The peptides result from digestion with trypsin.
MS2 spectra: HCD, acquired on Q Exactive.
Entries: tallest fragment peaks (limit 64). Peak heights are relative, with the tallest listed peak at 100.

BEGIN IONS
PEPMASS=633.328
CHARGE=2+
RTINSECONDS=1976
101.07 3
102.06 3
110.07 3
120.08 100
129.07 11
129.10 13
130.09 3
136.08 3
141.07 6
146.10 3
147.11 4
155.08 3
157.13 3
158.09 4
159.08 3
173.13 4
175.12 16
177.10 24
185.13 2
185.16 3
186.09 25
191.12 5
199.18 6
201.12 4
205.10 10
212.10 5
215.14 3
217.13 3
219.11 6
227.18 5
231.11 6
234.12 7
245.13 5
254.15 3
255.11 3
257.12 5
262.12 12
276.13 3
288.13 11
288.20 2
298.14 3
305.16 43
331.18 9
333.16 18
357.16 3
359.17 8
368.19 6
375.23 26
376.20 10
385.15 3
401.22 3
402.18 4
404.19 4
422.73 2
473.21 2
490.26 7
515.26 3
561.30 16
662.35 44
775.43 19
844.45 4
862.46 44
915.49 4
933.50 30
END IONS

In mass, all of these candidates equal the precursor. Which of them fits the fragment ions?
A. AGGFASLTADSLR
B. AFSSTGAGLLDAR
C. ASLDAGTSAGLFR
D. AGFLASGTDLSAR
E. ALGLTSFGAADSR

Answer: A
Looking at matched b and y ions, we get 13 for A, 2 for B, 2 for C, 5 for D and 2 for E.

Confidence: 0.99
Matched peaks: 175.12 [y1] | 288.20 [y2] | 375.23 [y3] | 490.26 [y4] | 561.30 [y5] | 662.35 [y6] | 775.43 [y7] | 862.46 [y8] | 933.50 [y9] | 129.07 [b2] | 186.09 [b3] | 333.16 [b4] | 404.19 [b5] | 844.45 [y8-H2O] | 422.73 [y8-H2O 2+] | 915.49 [y9-H2O] | 101.07 [a2] | 158.09 [a3] | 305.16 [a4] | 376.20 [a5] | 141.07 [AS-H2O internal] | 159.08 [AS internal] | 173.13 [SL-CO internal] | 177.10 [GF-CO internal] | 191.12 [FA-CO internal] | 201.12 [SL internal] | 205.10 [GF internal] | 215.14 [LT internal] | 219.11 [FA internal] | 262.12 [GGF internal] | 276.13 [GFA internal] | 120.08 [Imm-F]